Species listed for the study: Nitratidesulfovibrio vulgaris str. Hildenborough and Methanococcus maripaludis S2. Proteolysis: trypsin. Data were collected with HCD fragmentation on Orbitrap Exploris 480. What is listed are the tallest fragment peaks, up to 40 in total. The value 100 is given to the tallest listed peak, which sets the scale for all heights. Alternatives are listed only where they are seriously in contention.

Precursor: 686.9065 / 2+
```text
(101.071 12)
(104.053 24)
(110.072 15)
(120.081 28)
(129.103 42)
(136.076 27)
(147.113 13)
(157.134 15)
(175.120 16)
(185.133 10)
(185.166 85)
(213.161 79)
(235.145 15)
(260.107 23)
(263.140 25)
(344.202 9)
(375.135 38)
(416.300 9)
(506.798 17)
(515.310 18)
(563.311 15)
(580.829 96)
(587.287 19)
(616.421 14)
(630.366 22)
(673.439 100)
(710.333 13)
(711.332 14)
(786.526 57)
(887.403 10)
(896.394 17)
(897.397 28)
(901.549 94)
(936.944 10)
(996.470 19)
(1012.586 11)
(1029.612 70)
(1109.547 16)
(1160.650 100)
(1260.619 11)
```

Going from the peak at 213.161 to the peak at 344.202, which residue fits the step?
gap=131.041; residue=methionine (M); residue mass=131.040

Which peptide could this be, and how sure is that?
LVMQDIGSILRK (very high)

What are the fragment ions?
673.439 is y6; 1160.650 is y10; 580.829 is y10 2+; 901.549 is y8; 185.166 is a2; 213.161 is b2; 1029.612 is y9; 786.526 is y7; 129.103 is y1-H2O; 375.135 is internal MQD; 104.053 is M immonium; 260.107 is internal MQ; 630.366 is y11 2+; 587.287 is b5; 515.310 is y9 2+; 506.798 is y9-NH3 2+; 616.421 is y5; 147.113 is y1; 101.071 is Q immonium; 1012.586 is y9-NH3; 416.300 is y3; 344.202 is b3

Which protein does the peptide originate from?
Uncharacterized protein (DVU_0817, Q72DW2, Nitratidesulfovibrio vulgaris), residues 130 to 141.